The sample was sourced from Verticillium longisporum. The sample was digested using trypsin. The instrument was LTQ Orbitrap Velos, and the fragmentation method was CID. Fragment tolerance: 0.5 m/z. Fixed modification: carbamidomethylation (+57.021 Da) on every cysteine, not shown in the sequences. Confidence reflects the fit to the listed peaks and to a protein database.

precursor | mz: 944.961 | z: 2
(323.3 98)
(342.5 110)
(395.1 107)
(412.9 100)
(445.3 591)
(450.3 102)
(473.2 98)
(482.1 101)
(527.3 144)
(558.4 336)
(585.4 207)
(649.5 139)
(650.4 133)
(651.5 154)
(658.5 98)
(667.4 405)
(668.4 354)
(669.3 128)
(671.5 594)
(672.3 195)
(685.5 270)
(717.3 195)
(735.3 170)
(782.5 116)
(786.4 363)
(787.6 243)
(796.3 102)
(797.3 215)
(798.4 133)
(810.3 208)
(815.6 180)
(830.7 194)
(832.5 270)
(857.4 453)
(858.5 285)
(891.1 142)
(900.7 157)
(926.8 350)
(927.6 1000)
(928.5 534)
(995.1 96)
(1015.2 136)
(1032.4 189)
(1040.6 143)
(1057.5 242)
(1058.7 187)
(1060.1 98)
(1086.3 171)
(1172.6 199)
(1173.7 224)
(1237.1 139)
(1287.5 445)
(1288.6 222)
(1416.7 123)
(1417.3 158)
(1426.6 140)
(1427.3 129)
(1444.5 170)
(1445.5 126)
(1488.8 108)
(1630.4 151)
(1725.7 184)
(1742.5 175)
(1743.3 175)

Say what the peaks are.
y4	445.3
b5	473.2
y5	558.4
b6-NH3	585.4
y6	671.5
y6 isotope	672.3
b7	717.3
y7	786.4
b8	832.5
y8	857.4
y8 isotope	858.5
b10	1032.4
y10-NH3	1040.6
y10	1057.5
y10 isotope	1058.7
b11-NH3	1086.3
y11	1172.6
y12	1287.5
y12 isotope	1288.6
y13	1416.7
b14-H2O	1426.6
b14	1444.5
b14 isotope	1445.5
b17-NH3	1725.7

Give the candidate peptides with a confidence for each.
ASENAEDDISADLLNAIK [0.99]

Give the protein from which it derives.
galacturonan 1,4-alpha-galacturonidase (BN1708_010412, A0A0G4KR96), residues 55 to 72; number of other genes with the same peptide: 2.

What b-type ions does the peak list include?
b5, b7, b8, b10 and b14.

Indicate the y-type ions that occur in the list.
y4, y5, y6, y7, y8, y10, y11, y12 and y13.

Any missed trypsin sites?
There are none.